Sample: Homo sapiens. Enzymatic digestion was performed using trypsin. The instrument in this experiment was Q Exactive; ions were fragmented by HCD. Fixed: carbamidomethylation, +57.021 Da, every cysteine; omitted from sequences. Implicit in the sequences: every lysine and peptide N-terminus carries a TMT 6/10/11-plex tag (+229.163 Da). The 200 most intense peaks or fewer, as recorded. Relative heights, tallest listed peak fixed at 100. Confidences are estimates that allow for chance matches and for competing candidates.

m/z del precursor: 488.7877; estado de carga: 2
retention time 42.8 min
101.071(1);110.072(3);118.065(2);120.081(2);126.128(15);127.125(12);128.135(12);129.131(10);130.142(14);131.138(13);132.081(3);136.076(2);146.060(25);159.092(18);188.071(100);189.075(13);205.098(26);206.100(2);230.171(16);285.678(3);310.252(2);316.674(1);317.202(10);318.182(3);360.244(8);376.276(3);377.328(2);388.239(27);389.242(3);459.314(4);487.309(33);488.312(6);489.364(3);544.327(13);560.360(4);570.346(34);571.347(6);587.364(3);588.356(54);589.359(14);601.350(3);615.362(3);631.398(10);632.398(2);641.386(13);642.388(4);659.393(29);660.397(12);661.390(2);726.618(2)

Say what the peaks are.
y(1) +W 205.098, y(2) +L 318.182, b(1) +S 317.202, b(2) +A 388.239, b(4) +VT 588.356, b(5) +A 659.393, b(4)-H2O 570.346, b(5)-H2O 641.386, a(2) 360.244, a(3) 459.314, a(4) 560.360, a(5) 631.398, immonium W 159.092, intact tag 230.171, tag reporter 126.128, tag reporter 127.125, tag reporter 128.135, tag reporter 129.131, tag reporter 130.142, tag reporter 131.138, y(1) iso1 206.100, b(2) iso1 389.242, b(4)-H2O iso1 571.347, b(4) iso1 589.359, a(5) iso1 632.398, b(5)-H2O iso1 642.388, b(5) iso1 660.397

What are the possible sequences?
SAVTALW (98%)

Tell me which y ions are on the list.
y1 and y2.

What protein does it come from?
Hemoglobin subunit beta (HBB, P68871), residues 10 to 16.